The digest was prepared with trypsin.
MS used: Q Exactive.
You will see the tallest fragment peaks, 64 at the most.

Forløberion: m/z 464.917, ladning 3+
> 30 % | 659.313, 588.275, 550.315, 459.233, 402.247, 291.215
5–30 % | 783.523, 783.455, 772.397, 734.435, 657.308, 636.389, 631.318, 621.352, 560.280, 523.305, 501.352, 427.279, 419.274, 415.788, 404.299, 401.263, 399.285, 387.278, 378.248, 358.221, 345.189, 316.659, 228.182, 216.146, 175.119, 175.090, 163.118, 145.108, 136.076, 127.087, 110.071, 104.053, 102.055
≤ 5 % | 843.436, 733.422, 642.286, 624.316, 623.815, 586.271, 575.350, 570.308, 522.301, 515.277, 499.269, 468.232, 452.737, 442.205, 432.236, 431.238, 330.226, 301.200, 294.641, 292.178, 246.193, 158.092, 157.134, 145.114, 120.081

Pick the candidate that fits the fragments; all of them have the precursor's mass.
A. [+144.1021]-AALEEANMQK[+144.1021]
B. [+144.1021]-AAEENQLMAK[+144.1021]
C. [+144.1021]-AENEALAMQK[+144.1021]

The answer is C, [+144.1021]-AENEALAMQK[+144.1021].

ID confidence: almost certain
Annotation: 291.215: y1 +K[+144.1021], 419.274: y2 +Q, 550.315: y3 +M, 621.352: y4 +A, 734.435: y5 +L, 216.146: b1 +[+144.1021]-A, 345.189: b2 +E, 459.233: b3 +N, 588.275: b4 +E, 659.313: b5 +A, 772.397: b6 +L, 843.436: b7 +A, 401.263: y2-H2O, 402.247: y2-NH3, 442.205: b3-NH3, 642.286: b5-NH3, 431.238: a3, 560.280: a4, 631.318: a5, 102.055: immonium E, 104.053: immonium M, 145.108: tag ion